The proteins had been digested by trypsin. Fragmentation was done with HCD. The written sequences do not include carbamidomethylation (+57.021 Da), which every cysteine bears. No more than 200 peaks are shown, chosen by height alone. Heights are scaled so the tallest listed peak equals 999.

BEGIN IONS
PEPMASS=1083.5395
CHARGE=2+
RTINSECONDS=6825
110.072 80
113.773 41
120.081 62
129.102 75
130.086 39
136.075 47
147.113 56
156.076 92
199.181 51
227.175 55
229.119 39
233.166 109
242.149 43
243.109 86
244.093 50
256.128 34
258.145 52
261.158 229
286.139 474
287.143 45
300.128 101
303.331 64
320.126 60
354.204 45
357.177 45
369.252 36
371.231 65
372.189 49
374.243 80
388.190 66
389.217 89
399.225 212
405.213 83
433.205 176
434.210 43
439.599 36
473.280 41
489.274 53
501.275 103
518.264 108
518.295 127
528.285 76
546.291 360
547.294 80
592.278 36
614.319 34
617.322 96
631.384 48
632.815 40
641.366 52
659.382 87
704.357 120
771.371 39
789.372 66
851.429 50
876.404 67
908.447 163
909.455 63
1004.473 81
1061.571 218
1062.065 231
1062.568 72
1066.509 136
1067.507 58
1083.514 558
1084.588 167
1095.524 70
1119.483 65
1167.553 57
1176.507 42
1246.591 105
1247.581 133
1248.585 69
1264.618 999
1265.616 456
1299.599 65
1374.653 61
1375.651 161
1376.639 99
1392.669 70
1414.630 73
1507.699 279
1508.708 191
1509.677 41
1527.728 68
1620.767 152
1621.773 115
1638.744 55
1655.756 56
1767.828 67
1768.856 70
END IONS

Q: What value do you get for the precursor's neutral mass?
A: 2165.064 Da, the result of (m/z minus 1.00728) times 2.

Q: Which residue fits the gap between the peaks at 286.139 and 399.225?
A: The spacing comes out at 113.086. That corresponds to leucine or isoleucine (L/I), residue mass 113.084.

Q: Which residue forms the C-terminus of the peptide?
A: It is lysine (K).

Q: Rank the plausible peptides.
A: GDLLFIDQPTGTGFSVEQNK (prob. 99%)

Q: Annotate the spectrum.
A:
- immonium F, 120.081
- y1-H2O, 129.102
- y1-NH3, 130.086
- y1, 147.113
- int LL-CO, 199.181
- int LL, 227.175
- int DL, 229.119
- int QN, 243.109
- int DQ, 244.093
- int PTG, 256.128
- a3, 258.145
- y2, 261.158
- b3, 286.139
- b3 isotope, 287.143
- int IDQ, 357.177
- a4, 371.231
- y3-NH3, 372.189
- int LLF, 374.243
- y3, 389.217
- b4, 399.225
- int DLLF, 489.274
- y4, 518.264
- a5, 518.295
- b5-H2O, 528.285
- b5, 546.291
- b5 isotope, 547.294
- y5, 617.322
- a6, 631.384
- y12^2, 632.815
- b6-H2O, 641.366
- b6, 659.382
- y6, 704.357
- y7, 851.429
- y8, 908.447
- y8 isotope, 909.455
- y10, 1066.509
- y10 isotope, 1067.507
- y11, 1167.553
- y12-H2O, 1246.591
- y12-NH3, 1247.581
- y12-NH3 isotope, 1248.585
- y12, 1264.618
- y12 isotope, 1265.616
- y13-H2O, 1374.653
- y13-NH3, 1375.651
- y13, 1392.669
- y14, 1507.699
- y14 isotope, 1508.708
- y15, 1620.767
- y15 isotope, 1621.773
- y16, 1767.828

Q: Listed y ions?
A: y1, y2, y3, y4, y5, y6, y7, y8, y10, y11, y12, y13, y14, y15 and y16.

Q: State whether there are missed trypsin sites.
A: No missed sites.